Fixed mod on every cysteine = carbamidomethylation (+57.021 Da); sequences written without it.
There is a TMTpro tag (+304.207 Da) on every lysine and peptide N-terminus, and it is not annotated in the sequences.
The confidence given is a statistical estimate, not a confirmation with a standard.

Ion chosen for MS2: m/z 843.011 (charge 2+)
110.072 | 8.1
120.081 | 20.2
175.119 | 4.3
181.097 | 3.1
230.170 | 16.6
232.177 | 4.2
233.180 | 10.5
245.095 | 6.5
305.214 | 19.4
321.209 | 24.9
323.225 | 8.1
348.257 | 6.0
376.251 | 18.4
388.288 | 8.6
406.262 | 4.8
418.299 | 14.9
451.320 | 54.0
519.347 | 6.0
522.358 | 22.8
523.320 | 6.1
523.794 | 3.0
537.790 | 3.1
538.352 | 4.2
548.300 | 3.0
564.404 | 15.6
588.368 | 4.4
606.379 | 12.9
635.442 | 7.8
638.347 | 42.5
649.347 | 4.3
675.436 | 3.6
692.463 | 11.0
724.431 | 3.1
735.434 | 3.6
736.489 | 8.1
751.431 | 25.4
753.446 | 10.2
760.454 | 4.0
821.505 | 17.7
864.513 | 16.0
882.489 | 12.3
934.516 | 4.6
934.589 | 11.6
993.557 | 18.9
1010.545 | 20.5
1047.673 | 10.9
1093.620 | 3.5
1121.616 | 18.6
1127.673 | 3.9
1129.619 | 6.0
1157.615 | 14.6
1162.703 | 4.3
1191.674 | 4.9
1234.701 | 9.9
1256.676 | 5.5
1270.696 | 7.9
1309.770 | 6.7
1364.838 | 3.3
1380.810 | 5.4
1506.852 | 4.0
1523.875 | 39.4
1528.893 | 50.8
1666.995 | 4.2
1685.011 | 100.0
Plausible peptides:
#1 AFDIIEQLK	0.99
Mods: only the fixed ones
Intensity explained: 52%
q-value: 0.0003
From protein: Nuclear pore complex protein Nup93 (NUP93, A0A9F2WBL9)
Location: 710-718
Precursor neutral mass: 1684.007 Da
Peak assignments:
120.081  imm. F
305.214  tag ion
348.257  a1
376.251  b1
451.320  y1
523.320  b2
564.404  y2
638.347  b3
675.436  y3-NH3
692.463  y3
751.431  b4
821.505  y4
864.513  b5
934.589  y5
993.557  b6
1047.673  y6
1093.620  a7
1121.616  b7
1162.703  y7
1234.701  b8
1309.770  y8
1685.011  p

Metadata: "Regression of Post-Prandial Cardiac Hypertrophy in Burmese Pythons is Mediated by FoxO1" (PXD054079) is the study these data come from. The sample was sourced from Python bivittatus. Peptides were generated by digestion with trypsin. The mass spectrometer was Q Exactive HF-X. Peaks come from MaxQuant's processed lists, in which most multiply charged fragments are given as 1+.